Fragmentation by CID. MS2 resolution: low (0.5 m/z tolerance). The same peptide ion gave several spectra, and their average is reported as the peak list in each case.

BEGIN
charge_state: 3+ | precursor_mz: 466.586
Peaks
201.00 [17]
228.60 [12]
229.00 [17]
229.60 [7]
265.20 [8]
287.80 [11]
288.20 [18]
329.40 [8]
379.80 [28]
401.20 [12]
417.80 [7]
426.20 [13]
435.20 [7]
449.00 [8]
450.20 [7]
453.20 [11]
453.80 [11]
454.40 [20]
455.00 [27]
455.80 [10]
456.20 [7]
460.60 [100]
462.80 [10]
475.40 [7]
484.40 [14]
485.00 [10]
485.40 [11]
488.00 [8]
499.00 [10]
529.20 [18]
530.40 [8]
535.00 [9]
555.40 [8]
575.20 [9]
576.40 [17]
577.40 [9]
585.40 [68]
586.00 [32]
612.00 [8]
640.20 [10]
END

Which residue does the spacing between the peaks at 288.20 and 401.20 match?
The gap comes to 113.00. The residue that fits is leucine or isoleucine (L/I), residue mass 113.08.

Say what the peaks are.
288.20 y2 +LR | 401.20 y3 +L | 529.20 y4 +Q | 265.20 y4(2+) | 329.40 y5(2+) +Q | 379.80 y6(2+) +T | 453.20 y7(2+) +F | 535.00 y8(2+) +Y | 585.40 y9(2+) +T | 229.00 b2 +DI | 640.20 b5 +TYF | 435.20 b7(2+) +TQ | 426.20 b7-18(2+) | 201.00 a2 | 460.60 precursor-18(3+)

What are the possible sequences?
- DITYFTQQLLR (99%)

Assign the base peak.
At m/z 460.60 the ion is precursor-18(3+), which denotes the whole peptide after loss of water.

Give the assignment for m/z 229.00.
m/z 229.00 represents b2, namely the first 2 residues (DI), charge 1+.